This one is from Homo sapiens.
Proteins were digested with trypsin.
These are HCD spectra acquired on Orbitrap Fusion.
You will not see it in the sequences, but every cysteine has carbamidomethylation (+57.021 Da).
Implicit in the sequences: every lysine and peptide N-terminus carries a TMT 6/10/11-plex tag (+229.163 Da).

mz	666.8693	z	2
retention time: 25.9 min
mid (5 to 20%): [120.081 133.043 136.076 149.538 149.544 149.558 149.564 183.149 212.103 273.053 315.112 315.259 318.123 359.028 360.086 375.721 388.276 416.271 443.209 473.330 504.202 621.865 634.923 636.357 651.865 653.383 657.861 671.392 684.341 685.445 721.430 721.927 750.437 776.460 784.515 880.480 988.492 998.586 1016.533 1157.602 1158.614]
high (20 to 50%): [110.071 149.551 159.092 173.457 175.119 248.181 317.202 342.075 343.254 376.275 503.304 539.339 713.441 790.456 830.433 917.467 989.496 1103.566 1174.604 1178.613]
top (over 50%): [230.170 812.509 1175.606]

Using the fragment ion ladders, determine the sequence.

Precursor m/z = 666.8693, charge = 2+, neutral mass = 1331.724 Da.

y ions in order from the C-terminus, measured from water plus a proton (19.018):
y1 175.119: +156.101 = R
y 830.433: +655.314 = a gap, not read here
y 917.467: +87.034 = S
y 1016.533: +99.066 = V
Delta (MH+ - last y): 316.20 = S with the terminal +229.16

The b series is read from the N-terminus and starts from a proton (1.007):
b1 317.202: +316.195 = S with the terminal +229.16
b2 416.271: +99.069 = V
b3 503.304: +87.033 = S
b5 713.441: +210.137 = a gap that fits L/I + P (order open)
b6 812.509: +99.068 = V
b7 998.586: +186.077 = W
b8 1158.614: +160.028 = C(+57.02)
Whole peptide (MH+, less water) minus the last b ion: 156.11 = R

These singly charged ions give only part of the sequence: SVS<gap 210.137>VWCR.

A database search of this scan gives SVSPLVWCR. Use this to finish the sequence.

210.137 Da is PL, whose residues add up to 210.137.
The peptide's calculated mass is 1331.722 Da.

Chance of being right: 99%
Assigned peaks: y1 175.119 | y6 830.433 | y7 917.467 | y8 1016.533 | b1 317.202 | b2 416.271 | b3 503.304 | b5 713.441 | b6 812.509 | b7 998.586 | b8 1158.614 | y2-NH3 318.123 | y3-NH3 504.202 | a2 388.276 | a5 685.445 | a6 784.515 | precursor-H2O 2+ 657.861 | imm. C(cam) 133.043 | imm. W 159.092 | intact tag 230.170